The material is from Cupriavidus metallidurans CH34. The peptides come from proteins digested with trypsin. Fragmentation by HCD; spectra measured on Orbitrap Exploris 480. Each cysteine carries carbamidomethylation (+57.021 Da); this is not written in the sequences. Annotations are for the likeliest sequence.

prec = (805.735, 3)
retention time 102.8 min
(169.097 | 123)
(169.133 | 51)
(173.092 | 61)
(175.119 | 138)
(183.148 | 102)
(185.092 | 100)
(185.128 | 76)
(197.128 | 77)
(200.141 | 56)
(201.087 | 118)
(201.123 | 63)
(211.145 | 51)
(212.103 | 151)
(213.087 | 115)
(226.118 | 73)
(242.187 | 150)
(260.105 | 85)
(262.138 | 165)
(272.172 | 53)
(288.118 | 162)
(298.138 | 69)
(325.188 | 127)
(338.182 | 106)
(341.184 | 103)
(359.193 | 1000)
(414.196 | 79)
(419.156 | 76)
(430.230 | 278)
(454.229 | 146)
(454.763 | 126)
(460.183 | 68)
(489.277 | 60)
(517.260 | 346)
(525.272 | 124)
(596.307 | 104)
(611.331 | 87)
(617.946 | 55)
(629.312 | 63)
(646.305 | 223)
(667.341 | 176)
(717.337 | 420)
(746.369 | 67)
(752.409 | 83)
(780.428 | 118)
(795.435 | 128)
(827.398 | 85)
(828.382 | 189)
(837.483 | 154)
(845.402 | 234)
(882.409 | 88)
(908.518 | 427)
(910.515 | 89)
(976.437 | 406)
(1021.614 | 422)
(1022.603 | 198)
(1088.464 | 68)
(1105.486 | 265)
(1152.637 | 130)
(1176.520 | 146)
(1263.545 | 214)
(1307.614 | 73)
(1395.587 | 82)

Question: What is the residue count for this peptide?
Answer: A total of 23 residues.

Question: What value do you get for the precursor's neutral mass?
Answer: M = (m/z − 1.00728) × 3 = 2414.183 Da.

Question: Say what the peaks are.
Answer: 262.138 y2, 359.193 y3, 430.230 y4, 517.260 y5, 646.305 y6, 717.337 y7, 845.402 y8, 976.437 y9, 1105.486 y10, 1176.520 y11, 1263.545 y12, 242.187 b2, 837.483 b8, 908.518 b9, 454.763 b9++, 1021.614 b10, 1152.637 b11, 341.184 y3-H2O, 827.398 y8-H2O, 828.382 y8-NH3, 414.196 y8-H2O++, 1088.464 y10-NH3, 611.331 b12-H2O++, 169.097 int(AP), 173.092 int(EA-CO), 185.092 int(PD-CO), 185.128 int(AL), 201.087 int(EA), 212.103 int(PN), 213.087 int(PD), 260.105 int(MQ), 288.118 int(SAE), 325.188 int(PNL), 419.156 int(MSAE), 454.229 int(PNLE), 460.183 int(AEMQ), 596.307 int(PNLEAA)

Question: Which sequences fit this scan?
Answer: LKPNLEAAALMSAEMQAESAPDK
Confidence: 0.99

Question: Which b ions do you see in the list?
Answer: b2, b8, b9, b10 and b11.

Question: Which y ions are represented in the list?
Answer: y2, y3, y4, y5, y6, y7, y8, y9, y10, y11 and y12.

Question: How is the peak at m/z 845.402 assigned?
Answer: Ion y8 is the peak at m/z 845.402: the last 8 residues (QAESAPDK), charge 1+.

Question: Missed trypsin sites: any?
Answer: None present.